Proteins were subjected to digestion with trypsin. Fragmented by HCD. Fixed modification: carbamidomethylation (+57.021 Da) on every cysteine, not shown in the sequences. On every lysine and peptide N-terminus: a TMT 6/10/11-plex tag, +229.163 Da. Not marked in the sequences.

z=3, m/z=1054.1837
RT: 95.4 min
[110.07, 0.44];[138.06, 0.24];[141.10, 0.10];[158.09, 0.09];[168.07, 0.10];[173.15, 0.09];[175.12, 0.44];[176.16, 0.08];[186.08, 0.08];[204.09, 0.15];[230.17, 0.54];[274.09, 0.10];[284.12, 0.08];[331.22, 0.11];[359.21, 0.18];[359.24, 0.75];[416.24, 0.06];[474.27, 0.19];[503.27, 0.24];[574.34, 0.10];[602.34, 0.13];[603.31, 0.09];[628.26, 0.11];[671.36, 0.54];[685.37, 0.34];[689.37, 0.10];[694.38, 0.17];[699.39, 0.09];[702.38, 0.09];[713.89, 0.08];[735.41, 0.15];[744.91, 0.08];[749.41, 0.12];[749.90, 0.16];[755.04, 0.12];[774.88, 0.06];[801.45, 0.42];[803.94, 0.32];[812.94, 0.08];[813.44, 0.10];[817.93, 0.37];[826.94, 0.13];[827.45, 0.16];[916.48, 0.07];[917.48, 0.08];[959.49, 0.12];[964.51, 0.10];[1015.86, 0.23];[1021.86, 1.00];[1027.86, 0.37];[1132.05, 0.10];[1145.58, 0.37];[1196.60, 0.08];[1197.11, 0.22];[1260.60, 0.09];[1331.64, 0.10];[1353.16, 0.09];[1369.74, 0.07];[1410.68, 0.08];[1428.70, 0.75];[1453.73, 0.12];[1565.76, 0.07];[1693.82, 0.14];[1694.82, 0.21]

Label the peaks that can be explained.
175.12 -> y1 +R; 359.24 -> y3 +AL; 474.27 -> y4 +D; 603.31 -> y5 +E; 702.38 -> y6 +V; 801.45 -> y7 +V; 916.48 -> y8 +D; 1145.58 -> y10 +TQ; 1260.60 -> y11 +D; 1331.64 -> y12 +A; 1428.70 -> y13 +P; 1565.76 -> y14 +H; 1693.82 -> y16 +GA; 1196.60 -> y20²⁺; 359.21 -> b1 +E; 416.24 -> b2 +G; 503.27 -> b3 +S; 602.34 -> b4 +V; 158.09 -> y1-NH3; 1410.68 -> y13-H2O; 671.36 -> b5-H3PO4; 1369.74 -> b9-H3PO4; 685.37 -> b9-H3PO4²⁺; 713.89 -> b10-H3PO4²⁺; 749.41 -> b11-H3PO4²⁺; 817.93 -> b12-H3PO4²⁺; 959.49 -> b15-H3PO4²⁺; 331.22 -> a1; 574.34 -> a4; 284.12 -> PAD internal; 628.26 -> PADTQD internal; 699.39 -> PKED internal; 827.45 -> PKEDGA internal; 110.07 -> imm. H; 230.17 -> whole tag; 749.90 -> b11-H3PO4²⁺ 13C; 1694.82 -> y16 13C

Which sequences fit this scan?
{"EGSVS(ph)PKEDGAHPADTQDVVEDALR": "confident"}

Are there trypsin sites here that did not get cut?
1 (after K7).

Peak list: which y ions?
y1, y3, y4, y5, y6, y7, y8, y10, y11, y12, y13, y14, y16 and y20.

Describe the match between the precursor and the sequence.
Theory gives m/z 1054.1782; the error is then +5.2 ppm.